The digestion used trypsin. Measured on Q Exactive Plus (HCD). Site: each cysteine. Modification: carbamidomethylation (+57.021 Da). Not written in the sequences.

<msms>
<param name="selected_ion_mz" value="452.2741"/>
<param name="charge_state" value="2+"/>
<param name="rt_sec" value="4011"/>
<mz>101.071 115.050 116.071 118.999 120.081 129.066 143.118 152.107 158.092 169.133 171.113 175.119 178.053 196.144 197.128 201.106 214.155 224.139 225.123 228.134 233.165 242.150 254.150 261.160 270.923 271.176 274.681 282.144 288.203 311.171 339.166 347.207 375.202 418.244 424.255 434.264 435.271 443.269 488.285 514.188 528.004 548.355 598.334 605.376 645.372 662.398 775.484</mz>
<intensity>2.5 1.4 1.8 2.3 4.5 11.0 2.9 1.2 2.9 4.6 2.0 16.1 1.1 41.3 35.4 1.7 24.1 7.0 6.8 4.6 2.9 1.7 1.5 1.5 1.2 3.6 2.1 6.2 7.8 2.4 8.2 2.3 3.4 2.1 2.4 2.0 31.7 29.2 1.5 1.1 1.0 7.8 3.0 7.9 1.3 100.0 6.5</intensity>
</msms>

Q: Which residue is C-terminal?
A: Arginine, symbol R.

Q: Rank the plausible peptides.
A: QIGGLFIR, probability 0.99

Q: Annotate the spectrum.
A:
175.119: y1
288.203: y2
435.271: y3
548.355: y4
274.681: y4^2+
605.376: y5
662.398: y6
775.484: y7
242.150: b2
158.092: y1-NH3
418.244: y3-NH3
645.372: y6-NH3
224.139: b2-H2O
225.123: b2-NH3
282.144: b3-NH3
339.166: b4-NH3
598.334: b6-H2O
101.071: a1
214.155: a2
271.176: a3
443.269: parent-H2O^2+
115.050: internal GG
143.118: internal IG-CO
171.113: internal IG
228.134: internal IGG
233.165: internal LF-CO
261.160: internal LF
375.202: internal GGLF
120.081: imm(F)

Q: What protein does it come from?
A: Glutamate receptor (A0A480ECV5), residues 28 to 35; the same sequence is also encoded elsewhere (other genes: 8).

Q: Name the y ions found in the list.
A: y1, y2, y3, y4, y5, y6 and y7.